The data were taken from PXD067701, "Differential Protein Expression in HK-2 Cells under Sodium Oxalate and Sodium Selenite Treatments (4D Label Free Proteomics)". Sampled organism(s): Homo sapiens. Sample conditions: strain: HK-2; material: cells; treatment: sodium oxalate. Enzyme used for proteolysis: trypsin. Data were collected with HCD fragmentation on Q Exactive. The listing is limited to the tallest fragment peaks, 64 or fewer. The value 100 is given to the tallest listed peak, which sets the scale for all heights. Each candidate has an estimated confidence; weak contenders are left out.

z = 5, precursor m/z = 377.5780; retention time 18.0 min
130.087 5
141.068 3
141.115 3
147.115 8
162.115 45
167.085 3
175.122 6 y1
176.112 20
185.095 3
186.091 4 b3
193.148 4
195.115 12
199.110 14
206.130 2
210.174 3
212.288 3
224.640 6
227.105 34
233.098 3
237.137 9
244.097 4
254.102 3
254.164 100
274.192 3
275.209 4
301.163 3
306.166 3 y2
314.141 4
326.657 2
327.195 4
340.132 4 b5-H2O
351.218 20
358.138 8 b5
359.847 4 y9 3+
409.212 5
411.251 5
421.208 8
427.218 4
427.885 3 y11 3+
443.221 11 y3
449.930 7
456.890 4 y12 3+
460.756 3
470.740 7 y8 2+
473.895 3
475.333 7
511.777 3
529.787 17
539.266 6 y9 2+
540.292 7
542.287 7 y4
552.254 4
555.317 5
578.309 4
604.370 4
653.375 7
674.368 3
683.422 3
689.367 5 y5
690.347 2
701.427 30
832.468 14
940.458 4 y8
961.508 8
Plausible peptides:
- GGAGDASSGFHGGHFVHMR (90%)
Mods: none | Backbone bonds with an ion: 11 of 18 | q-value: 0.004 | Organism: Homo sapiens | Specificity: one end was not made by the enzyme